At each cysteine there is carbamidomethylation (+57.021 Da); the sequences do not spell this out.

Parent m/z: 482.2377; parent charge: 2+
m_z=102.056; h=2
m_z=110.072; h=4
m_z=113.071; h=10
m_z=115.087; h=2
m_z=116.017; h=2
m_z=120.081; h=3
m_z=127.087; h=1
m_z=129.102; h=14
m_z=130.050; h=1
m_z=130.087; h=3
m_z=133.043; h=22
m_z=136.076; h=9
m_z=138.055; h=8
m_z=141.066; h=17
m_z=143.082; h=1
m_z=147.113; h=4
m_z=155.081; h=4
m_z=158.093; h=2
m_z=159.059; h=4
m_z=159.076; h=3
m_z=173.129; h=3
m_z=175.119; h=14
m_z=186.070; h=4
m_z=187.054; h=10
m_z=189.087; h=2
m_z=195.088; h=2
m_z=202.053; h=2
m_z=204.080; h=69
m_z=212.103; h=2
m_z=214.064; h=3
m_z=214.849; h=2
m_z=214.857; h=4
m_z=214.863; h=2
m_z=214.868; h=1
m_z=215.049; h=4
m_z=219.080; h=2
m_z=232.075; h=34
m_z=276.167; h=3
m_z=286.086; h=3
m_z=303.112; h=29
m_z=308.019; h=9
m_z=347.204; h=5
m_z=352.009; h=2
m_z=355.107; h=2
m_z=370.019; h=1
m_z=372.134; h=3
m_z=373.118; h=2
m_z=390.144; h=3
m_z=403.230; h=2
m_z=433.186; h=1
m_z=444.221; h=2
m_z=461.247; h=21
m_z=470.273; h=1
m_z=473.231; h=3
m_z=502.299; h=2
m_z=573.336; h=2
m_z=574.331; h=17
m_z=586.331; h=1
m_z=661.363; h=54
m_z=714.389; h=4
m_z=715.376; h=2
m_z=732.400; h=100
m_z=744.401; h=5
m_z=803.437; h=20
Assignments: 175.12 is y1 +R, 276.17 is y2 +T, 347.20 is y3 +A, 461.25 is y4 +N, 574.33 is y5 +L, 661.36 is y6 +S, 732.40 is y7 +A, 803.44 is y8 +A, 232.08 is b2 +CA, 303.11 is b3 +A, 390.14 is b4 +S, 158.09 is y1-NH3, 444.22 is y4-NH3, 714.39 is y7-H2O, 715.38 is y7-NH3, 214.06 is b2-H2O, 372.13 is b4-H2O, 133.04 is a1, 204.08 is a2, 473.23 is prec-H2O++, 115.09 is internal AA-CO, 141.07 is internal AS-H2O, 143.08 is internal AA, 159.08 is internal AS
Best match: CAASLNATR [0.99]
PTMs: only the fixed ones
Calculated mass: 962.4604 Da
Mass error: +0.5 ppm
Matched intensity: 75%
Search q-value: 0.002
Measured neutral mass: 962.461 Da
Residues whose order the peaks leave open: none

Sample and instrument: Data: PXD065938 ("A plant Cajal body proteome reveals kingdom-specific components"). The analysed material came from Nicotiana benthamiana. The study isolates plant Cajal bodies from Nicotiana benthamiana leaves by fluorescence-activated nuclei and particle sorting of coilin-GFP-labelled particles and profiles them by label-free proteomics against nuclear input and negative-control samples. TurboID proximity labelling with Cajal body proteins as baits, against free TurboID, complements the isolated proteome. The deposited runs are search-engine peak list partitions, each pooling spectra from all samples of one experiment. Experimental condition: material: leaf; extract: streptavidin-enriched biotinylated proteins; treatment: biotin labelling; method: Q Exactive HF, top7; pooled peak list. The enzyme used for digestion was trypsin. These are deconvoluted peaks, so an ion of higher charge, the precursor included, can appear at its 1+ m/z.